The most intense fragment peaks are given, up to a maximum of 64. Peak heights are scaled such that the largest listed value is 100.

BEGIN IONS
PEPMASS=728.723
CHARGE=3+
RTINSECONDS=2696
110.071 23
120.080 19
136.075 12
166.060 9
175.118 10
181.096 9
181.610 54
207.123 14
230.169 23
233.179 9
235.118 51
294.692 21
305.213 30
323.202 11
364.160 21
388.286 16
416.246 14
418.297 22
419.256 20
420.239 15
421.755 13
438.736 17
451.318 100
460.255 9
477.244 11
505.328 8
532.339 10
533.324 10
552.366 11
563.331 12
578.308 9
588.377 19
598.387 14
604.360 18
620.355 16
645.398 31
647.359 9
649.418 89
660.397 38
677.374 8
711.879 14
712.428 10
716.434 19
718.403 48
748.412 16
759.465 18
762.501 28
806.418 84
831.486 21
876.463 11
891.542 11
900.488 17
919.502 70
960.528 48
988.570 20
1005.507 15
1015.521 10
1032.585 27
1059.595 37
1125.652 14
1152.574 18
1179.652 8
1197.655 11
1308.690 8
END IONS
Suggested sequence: [TMTpro]-LSDGELLFEC[Carbamidomethyl]AGHK[TMTpro] (confident, 99%)
Modifications: a TMTpro tag on the N-terminus, carbamidomethylation on C10 and a TMTpro tag on K14; Molecular formula: C84[13C]14H156N20[15N]4O29S; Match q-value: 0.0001; Protein: Angio-associated migratory cell protein (AAMP, Q13685); Protein's organism: Homo sapiens; Measured neutral mass: 2183.147 Da
Ions assigned:
y1: 451.318
b5: 806.418
b6: 919.502
y3: 645.398
tag ion: 305.213
b7: 1032.585
Imm-H: 110.071
b1: 418.297
y2++: 294.692
y2: 588.377
Imm-F: 120.080
y4: 716.434
y7: 1152.574
y5++: 438.736
b3: 620.355
y6: 1005.507
y5: 876.463
y3++: 323.202
b4: 677.374
b2: 505.328
b8: 1179.652
b9: 1308.690
Apparently also in the isolation window: [TMTpro]-DLANLEVPHELPTK[TMTpro]/3 at m/z 728.75, with b2 533.324, y2 552.366, b3 604.360, y3 649.418, b4 718.403, y4 762.501, b5 831.486, y5 891.542, b6 960.528, b7 1059.595, y7 1125.652

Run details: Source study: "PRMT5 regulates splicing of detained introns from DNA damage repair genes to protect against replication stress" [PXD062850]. Derived from Homo sapiens. Recorded for this sample: material: Merkel cell carcinoma cells. The sample was digested using trypsin. MS/MS on Orbitrap Eclipse, fragmentation by HCD.